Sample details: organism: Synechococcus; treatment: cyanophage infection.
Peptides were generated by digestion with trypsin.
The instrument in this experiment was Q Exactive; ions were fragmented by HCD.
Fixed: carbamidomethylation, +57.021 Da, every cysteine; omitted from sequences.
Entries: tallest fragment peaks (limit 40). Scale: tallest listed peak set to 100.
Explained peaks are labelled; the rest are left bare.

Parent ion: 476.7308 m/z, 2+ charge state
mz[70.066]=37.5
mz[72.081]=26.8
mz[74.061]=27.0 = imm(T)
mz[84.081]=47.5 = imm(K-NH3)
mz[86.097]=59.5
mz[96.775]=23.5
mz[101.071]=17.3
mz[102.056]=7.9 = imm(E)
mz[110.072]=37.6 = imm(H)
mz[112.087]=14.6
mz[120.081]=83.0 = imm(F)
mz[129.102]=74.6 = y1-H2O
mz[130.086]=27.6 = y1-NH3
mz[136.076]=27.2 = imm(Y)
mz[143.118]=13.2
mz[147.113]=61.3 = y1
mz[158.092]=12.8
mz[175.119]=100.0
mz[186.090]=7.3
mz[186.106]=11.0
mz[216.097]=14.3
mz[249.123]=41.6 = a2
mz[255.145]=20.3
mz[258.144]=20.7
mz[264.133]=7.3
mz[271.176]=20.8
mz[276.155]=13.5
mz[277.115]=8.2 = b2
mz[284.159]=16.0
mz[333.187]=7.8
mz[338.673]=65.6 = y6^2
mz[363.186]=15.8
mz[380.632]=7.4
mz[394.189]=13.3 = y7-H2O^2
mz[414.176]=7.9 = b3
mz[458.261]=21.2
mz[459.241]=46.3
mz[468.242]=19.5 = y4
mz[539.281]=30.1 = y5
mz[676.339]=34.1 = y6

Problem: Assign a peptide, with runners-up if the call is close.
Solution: {"FEHATGYK": "firm"}

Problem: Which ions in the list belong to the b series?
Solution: b2 and b3.

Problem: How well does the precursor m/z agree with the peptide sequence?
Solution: theoretical_mz=476.7298; error=+2.1 ppm.

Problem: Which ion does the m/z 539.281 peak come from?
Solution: The identity of the m/z 539.281 peak is y5: the last 5 residues (ATGYK), charge 1+.

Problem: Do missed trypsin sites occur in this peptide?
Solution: None were missed.